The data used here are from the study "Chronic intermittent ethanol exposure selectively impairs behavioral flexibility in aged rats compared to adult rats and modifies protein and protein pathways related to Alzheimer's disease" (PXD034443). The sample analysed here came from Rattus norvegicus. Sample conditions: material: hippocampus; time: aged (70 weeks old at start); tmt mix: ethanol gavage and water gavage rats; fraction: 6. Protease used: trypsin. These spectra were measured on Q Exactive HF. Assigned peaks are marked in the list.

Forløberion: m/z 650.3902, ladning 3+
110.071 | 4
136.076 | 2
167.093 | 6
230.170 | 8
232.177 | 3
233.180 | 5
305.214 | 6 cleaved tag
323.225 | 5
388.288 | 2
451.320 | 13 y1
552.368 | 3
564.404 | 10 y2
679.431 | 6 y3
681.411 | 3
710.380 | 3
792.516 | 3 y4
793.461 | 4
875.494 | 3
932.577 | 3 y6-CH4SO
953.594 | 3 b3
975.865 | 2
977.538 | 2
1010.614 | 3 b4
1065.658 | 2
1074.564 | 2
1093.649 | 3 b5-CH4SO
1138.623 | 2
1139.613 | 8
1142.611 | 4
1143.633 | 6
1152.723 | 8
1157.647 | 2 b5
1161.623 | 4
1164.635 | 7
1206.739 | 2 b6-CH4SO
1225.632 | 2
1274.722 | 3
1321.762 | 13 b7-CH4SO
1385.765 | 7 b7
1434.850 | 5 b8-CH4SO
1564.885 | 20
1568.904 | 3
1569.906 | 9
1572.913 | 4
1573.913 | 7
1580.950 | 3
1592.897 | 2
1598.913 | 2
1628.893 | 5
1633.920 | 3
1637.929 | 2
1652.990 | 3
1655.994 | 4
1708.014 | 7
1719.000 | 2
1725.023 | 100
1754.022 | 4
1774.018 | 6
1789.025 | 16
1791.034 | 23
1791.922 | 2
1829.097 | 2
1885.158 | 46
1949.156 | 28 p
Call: [+304.2071]-SK[+304.2071]EGM[+15.9949]IDIK[+304.2071]
Assignment confidence: good, 90%
Modified residues: a TMTpro tag on the N-terminus, a TMTpro tag on K2, oxidation on M5 and a TMTpro tag on K9
Error: +0.1 ppm
Intensity explained: 22%
Cleavages seen: 6 of 8
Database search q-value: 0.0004
From protein: Ras-related protein Rab-6B (Rab6b, A0A0G2JT78)
Protein's organism: Rattus norvegicus
Measured neutral mass: 1948.149 Da
Residues whose order the peaks leave open: S1-E3